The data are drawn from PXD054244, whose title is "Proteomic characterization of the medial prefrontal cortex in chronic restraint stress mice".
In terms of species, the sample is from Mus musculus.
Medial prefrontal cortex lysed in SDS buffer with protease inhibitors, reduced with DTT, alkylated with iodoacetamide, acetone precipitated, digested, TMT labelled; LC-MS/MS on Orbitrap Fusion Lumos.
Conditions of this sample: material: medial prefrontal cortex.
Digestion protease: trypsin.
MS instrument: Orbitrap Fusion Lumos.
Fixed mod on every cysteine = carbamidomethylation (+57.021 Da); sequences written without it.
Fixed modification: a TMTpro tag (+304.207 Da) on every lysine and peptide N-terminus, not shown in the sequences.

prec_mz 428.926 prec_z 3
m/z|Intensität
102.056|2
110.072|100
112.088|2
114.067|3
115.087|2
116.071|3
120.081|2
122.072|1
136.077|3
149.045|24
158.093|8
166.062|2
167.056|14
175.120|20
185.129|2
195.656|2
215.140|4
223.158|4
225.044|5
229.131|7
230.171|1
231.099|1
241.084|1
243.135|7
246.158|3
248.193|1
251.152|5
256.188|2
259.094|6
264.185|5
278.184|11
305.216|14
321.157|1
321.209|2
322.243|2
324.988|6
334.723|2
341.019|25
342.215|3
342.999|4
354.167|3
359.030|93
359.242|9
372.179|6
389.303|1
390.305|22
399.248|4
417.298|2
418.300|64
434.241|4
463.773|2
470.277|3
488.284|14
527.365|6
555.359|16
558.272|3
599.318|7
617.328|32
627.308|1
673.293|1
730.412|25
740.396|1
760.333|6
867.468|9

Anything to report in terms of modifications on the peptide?
Modifications to report: none.

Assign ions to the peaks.
175.120 [y1 +R], 246.158 [y2 +A], 359.242 [y3 +L], 488.284 [y4 +E], 617.328 [y5 +E], 730.412 [y6 +L], 867.468 [y7 +H], 434.241 [y7^2+], 418.300 [b1 +I], 555.359 [b2 +H], 278.184 [b2^2+], 334.723 [b3^2+ +L], 399.248 [b4^2+ +E], 463.773 [b5^2+ +E], 158.093 [y1-17], 229.131 [y2-17], 342.215 [y3-17], 470.277 [y4-18], 599.318 [y5-18], 390.305 [a1], 527.365 [a2], 185.129 [internal-LA], 215.140 [internal-LE-28], 223.158 [internal-HL-28], 231.099 [internal-EE-28], 241.084 [internal-EE-18], 243.135 [internal-LE], 251.152 [internal-HL], 259.094 [internal-EE], 354.167 [internal-LEE-18], 372.179 [internal-LEE], 102.056 [E immonium], 110.072 [H immonium], 112.088 [R-17 immonium], 305.216 [whole tag]

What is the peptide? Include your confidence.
{"IHLEELAR": 0.99}

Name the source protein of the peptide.
Xaa-Pro dipeptidase (Pepd, Q11136), residues 336 to 343.

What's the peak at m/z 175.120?
At m/z 175.120 the ion is y1, which denotes the last residue (R), charge 1+.